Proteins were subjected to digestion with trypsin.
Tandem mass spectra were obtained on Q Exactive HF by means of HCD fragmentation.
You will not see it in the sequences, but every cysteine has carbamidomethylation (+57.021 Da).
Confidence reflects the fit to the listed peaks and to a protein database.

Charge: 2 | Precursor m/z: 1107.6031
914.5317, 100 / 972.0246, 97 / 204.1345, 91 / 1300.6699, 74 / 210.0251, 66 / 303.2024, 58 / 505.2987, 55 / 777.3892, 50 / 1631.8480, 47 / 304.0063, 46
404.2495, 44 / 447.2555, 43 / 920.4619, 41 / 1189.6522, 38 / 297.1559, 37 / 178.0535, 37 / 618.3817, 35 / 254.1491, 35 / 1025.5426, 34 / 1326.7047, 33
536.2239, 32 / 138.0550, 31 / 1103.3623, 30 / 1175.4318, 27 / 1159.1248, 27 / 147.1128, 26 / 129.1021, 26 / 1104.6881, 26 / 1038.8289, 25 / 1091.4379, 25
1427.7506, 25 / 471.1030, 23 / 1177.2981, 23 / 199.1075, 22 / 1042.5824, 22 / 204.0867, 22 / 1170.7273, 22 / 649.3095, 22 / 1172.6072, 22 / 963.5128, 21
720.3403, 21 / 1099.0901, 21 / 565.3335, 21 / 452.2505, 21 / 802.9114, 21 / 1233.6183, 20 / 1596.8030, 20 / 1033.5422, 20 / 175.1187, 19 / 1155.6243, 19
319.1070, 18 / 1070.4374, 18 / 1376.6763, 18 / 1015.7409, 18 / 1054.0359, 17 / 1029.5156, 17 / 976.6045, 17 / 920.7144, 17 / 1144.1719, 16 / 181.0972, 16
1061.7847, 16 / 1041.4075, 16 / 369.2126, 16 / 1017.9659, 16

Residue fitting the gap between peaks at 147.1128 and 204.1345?
The residue mass of glycine (G) is 57.0215, which matches the gap of 57.0217.

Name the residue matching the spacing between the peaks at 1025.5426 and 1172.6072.
The residue matching the gap of 147.0646 is phenylalanine (F), residue mass 147.0684.

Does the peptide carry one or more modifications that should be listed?
No reportable modification.

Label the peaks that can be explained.
ion	m/z
y1-18	129.1021
y1	147.1128
int(PT-18)	181.0972
int(PT)	199.1075
y2	204.1345
b3-18	254.1491
int(QPA)	297.1559
y3	303.2024
b4	369.2126
y4	404.2495
b5-18	452.2505
y5	505.2987
b6-18	565.3335
y6	618.3817
y9	914.5317
y18-17^2	963.5128
y18^2	972.0246
b10	1025.5426
y10	1042.5824
prec-17^2	1099.0901
b11	1172.6072
y11	1189.6522
b12	1300.6699
y12	1326.7047
y13	1427.7506
b15	1596.8030
y15	1631.8480

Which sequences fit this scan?
  ASLPTLGFTHFQPAQLTTVGK (prob. 0.99)

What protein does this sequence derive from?
Adenylosuccinate lyase (ADSL, P30566), residues 150 to 170.

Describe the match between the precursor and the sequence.
Taking 1107.5995 as the calculated m/z, the error equals +3.2 ppm.